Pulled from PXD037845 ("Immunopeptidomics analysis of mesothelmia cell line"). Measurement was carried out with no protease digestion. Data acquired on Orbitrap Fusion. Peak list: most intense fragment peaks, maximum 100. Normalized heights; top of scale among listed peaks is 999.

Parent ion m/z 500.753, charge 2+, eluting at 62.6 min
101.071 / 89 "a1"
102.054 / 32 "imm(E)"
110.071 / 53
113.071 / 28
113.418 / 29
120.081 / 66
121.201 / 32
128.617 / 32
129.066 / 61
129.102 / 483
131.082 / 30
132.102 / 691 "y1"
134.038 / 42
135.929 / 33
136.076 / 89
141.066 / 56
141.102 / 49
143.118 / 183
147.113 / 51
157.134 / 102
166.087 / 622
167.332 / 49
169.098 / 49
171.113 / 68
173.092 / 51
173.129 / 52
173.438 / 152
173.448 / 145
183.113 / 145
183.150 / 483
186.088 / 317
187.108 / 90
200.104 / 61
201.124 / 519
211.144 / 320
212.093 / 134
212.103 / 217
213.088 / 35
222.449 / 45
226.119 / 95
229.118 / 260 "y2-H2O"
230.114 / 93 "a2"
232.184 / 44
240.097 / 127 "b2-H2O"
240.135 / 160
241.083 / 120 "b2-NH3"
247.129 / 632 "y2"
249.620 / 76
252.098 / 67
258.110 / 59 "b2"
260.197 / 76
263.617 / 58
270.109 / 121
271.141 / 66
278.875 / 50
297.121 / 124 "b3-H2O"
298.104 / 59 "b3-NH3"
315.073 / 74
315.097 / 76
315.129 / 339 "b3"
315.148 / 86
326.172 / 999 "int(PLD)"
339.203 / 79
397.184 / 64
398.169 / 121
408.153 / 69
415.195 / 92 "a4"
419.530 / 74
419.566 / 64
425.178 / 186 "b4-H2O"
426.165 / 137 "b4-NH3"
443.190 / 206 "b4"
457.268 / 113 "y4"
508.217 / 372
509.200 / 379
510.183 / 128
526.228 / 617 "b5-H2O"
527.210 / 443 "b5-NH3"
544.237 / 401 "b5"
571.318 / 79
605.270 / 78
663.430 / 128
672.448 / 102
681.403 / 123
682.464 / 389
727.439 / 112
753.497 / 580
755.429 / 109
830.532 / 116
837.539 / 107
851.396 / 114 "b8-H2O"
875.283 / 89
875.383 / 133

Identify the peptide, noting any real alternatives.
QEGQTPLDL (99%)